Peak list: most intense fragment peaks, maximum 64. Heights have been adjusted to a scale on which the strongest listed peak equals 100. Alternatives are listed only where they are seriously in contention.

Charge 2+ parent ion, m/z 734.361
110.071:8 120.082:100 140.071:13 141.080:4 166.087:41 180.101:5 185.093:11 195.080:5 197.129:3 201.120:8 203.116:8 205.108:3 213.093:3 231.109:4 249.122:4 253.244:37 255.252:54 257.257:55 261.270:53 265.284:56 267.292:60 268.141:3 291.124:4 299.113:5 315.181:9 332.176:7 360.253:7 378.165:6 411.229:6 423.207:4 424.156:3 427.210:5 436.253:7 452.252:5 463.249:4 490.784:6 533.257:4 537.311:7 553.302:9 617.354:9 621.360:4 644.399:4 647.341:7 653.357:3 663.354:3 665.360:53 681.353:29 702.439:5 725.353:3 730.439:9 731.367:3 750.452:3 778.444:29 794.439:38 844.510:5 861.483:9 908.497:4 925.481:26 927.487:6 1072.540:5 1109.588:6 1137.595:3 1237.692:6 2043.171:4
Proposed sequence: [TMTpro]-M[Oxidation]TQIMFETF (confidence 55%) or [TMTpro]-MTQIM[Oxidation]FETF (confidence 45%)
The site of the modification is ambiguous.
Precursor neutral mass: 1466.707 Da
Peak labels under the best match: 120.082 immonium F, 166.087 y1, 249.122 y2-H2O, 378.165 y3-H2O, 452.252 b1, 553.302 b2, 617.354 b3-CH4SO, 653.357 a3, 663.354 b3-H2O, 681.353 b3, 725.353 p-H2O 2+, 730.439 b4-CH4SO, 794.439 b4, 861.483 b5-CH4SO, 925.481 b5, 1072.540 b6, 1137.595 b7-CH4SO

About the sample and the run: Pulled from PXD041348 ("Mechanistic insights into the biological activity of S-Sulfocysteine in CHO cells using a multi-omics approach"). Sampled organism(s): Cricetulus griseus. Recorded for this sample: run type: fraction series; strain: CHO-K1 GS; material: cells; extract: tryptic peptides, high pH reversed-phase fraction; fraction: fraction 3. Proteins were digested with trypsin. What were the spectra measured on? timsTOF Pro.